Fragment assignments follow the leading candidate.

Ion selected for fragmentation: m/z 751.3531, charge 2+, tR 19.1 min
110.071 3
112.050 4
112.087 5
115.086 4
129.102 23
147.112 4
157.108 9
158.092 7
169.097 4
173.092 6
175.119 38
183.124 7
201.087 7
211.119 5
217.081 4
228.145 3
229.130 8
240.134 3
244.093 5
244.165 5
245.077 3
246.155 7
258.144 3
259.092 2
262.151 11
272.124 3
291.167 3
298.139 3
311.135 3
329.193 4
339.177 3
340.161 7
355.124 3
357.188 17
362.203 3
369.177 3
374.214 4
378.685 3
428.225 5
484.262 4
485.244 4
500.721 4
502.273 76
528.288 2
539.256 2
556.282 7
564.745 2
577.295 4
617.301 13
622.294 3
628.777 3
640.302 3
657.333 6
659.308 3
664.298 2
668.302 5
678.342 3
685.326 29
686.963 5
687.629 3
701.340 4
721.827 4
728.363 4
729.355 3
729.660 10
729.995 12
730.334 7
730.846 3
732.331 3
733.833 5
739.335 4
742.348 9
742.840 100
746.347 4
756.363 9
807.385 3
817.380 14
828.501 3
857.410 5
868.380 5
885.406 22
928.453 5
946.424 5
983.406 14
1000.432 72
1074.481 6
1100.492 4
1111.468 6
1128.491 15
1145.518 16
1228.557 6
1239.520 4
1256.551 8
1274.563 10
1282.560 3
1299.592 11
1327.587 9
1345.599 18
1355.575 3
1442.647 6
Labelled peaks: {"175.12": "y1", "246.16": "y2", "374.21": "y3", "502.27": "y4", "617.30": "y5", "746.35": "y6", "817.38": "y7", "946.42": "y8", "1074.48": "y9", "1145.52": "y10", "1274.56": "y11", "1345.60": "y12", "228.15": "b2", "357.19": "b3", "428.23": "b4", "556.28": "b5", "685.33": "b6", "756.36": "b7", "378.69": "b7^2", "885.41": "b8", "1000.43": "b9", "500.72": "b9^2", "1128.49": "b10", "564.75": "b10^2", "1256.55": "b11", "628.78": "b11^2", "1327.59": "b12", "664.30": "b12^2", "157.11": "y1-H2O", "158.09": "y1-NH3", "229.13": "y2-NH3", "484.26": "y4-H2O", "485.24": "y4-NH3", "211.12": "b2-NH3", "339.18": "b3-H2O", "340.16": "b3-NH3", "539.26": "b5-NH3", "668.30": "b6-NH3", "739.34": "b7-NH3", "868.38": "b8-NH3", "983.41": "b9-NH3", "1111.47": "b10-NH3", "1239.52": "b11-NH3", "329.19": "a3", "528.29": "a5", "657.33": "a6", "728.36": "a7", "857.41": "a8", "1100.49": "a10", "1228.56": "a11", "1299.59": "a12", "742.35": "parent-H2O^2", "742.84": "parent-NH3^2", "173.09": "int. AE-CO", "201.09": "int. AE", "217.08": "int. ED-CO", "244.09": "int. DQ", "245.08": "int. ED", "272.12": "int. AEA", "112.09": "immonium R-NH3"}
Top candidate: RAEAQEAEDQQAR [99%]
Modifications: none
Theoretical neutral mass: 1500.6917 Da
Error: -0.0 ppm
Explained intensity: 79%
Bonds covered: 12 of 12
Stretches of unproven order: none

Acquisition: The specimen is from Homo sapiens. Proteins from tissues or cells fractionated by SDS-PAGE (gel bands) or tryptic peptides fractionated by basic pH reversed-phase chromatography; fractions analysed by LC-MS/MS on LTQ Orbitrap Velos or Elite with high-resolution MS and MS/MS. Experimental condition: clinical group: histologically normal; time: adult; material: frontal cortex; extract: basic reversed-phase peptide fractionation; method: basic reversed-phase fractionation, LTQ Orbitrap Elite; fraction: 01. The data were collected using HCD fragmentation.